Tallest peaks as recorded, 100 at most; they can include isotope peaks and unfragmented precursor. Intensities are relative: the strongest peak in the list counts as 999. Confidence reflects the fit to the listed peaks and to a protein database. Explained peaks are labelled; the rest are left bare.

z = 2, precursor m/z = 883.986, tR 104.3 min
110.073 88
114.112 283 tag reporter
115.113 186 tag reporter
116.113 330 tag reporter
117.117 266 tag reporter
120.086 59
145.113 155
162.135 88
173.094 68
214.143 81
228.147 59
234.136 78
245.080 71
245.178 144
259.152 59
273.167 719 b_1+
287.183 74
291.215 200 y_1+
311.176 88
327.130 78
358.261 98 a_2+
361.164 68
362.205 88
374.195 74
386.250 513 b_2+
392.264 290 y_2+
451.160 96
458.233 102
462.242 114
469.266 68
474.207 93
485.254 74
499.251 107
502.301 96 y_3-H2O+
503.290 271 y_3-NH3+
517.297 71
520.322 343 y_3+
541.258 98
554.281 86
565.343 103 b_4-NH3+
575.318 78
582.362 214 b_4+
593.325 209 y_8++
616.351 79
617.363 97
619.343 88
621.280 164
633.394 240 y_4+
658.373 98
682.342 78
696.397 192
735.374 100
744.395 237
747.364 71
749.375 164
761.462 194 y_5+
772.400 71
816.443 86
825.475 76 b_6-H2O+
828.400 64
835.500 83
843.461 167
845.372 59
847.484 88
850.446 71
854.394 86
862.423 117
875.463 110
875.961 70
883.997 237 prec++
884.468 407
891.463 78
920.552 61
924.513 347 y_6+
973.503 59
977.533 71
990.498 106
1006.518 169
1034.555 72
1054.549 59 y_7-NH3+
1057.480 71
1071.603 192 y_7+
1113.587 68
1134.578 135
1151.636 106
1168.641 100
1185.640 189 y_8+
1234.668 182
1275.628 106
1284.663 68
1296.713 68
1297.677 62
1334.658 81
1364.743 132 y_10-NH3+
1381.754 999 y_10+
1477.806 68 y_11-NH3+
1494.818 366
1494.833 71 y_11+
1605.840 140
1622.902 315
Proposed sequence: [+144.1021]-QLPVNFYQIQTK[+144.1021], high
PTMs: an iTRAQ 4-plex tag on the N-terminus and an iTRAQ 4-plex tag on K12
Molecular formula: C77[13C]6H131N19[15N]2O21
Monoisotopic mass: 1765.9970 Da
Intensity explained: 47%
Bond coverage: 10 of 11
Taxon: Acidithiobacillus ferrooxidans

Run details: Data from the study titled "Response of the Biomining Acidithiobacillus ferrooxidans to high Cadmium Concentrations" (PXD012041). Sample from Acidithiobacillus ferrooxidans ATCC 53993. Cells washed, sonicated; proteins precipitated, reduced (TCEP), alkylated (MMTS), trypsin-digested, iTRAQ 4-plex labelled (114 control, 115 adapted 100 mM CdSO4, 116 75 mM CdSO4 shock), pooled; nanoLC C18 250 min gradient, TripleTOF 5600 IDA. The sample: strain: ATCC 53993; material: cells; itraq mix: control (114), adapted to 100 mM CdSO4 (115), 60 min shock in 75 mM CdSO4 (116). The digest was prepared with trypsin. Data acquired on TripleTOF 5600.